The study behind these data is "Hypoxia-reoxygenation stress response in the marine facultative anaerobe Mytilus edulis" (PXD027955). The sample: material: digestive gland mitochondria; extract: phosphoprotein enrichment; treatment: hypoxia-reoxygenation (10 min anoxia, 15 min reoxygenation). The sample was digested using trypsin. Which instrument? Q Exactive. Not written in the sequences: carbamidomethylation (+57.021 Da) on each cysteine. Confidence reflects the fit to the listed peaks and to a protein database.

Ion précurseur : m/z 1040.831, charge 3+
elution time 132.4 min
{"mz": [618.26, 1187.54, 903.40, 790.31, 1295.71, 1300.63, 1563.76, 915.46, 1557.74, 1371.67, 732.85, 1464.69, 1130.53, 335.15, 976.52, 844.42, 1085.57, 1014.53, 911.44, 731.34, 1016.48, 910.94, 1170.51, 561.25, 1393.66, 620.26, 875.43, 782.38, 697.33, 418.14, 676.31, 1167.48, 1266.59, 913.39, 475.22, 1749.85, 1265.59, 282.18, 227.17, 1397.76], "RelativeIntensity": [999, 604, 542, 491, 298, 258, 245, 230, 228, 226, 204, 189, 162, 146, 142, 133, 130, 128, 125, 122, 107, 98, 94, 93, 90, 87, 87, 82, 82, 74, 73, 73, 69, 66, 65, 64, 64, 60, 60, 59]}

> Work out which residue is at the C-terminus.
R = arginine.

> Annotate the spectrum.
- y2, 335.15
- y4, 561.25
- y5, 618.26
- y7, 790.31
- y8, 903.40
- y9, 1016.48
- y10, 1130.53
- y11, 1187.54
- y12, 1300.63
- y13, 1371.67
- y14, 1557.74
- b2, 227.17
- b9, 976.52
- b11, 1265.59
- b12, 1393.66
- b12^2, 697.33
- b13, 1464.69
- b13^2, 732.85
- b14, 1563.76
- b14^2, 782.38
- b15, 1749.85
- b15^2, 875.43
- b16^2, 910.94
- y11-NH3, 1170.51
- internal CEQ, 418.14
- b16^2 M+1, 911.44
- b11 M+1, 1266.59

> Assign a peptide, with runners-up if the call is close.
LLSSPHQNVCEQAVWALGNIIGDGPECR, probable, 90%